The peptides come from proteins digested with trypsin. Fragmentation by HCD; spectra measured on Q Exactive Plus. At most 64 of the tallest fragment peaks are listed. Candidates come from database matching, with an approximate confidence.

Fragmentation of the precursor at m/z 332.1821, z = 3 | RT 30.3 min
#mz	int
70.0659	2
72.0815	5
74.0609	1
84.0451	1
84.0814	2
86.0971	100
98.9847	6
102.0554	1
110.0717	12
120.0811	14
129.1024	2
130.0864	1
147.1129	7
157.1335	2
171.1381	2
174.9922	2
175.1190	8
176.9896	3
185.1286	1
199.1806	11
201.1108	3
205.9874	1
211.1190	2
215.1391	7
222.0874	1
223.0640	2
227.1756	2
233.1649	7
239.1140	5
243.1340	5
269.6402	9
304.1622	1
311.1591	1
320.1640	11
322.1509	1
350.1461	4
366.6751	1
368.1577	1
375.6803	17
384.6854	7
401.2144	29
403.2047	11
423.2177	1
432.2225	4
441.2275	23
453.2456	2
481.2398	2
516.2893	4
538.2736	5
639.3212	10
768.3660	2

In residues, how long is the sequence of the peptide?
Its length is 8 residues.

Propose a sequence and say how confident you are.
ILETHPER, probability 99%

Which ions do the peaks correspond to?
  86.10 Imm-L/I
  401.21 y3+
  441.23 y7++
  375.68 y6-H2O++
  110.07 Imm-H
  199.18 a2+
  320.16 y5++
  639.32 y5+
  269.64 y4++
  175.12 y1+
  384.69 y6++
  215.14 internal LE-CO
  538.27 y4+
  243.13 internal LE
  239.11 internal TH
  350.15 internal ETH-H2O
  432.22 y7-H2O++
  201.11 y3++
  768.37 y6+
  227.18 b2+
  70.07 Imm-P
  211.12 internal TH-CO
  481.24 internal LETH
  102.06 Imm-E
  311.16 y5-H2O++
  74.06 Imm-T
  368.16 internal ETH
  304.16 y2+
  84.05 Imm-E-H2O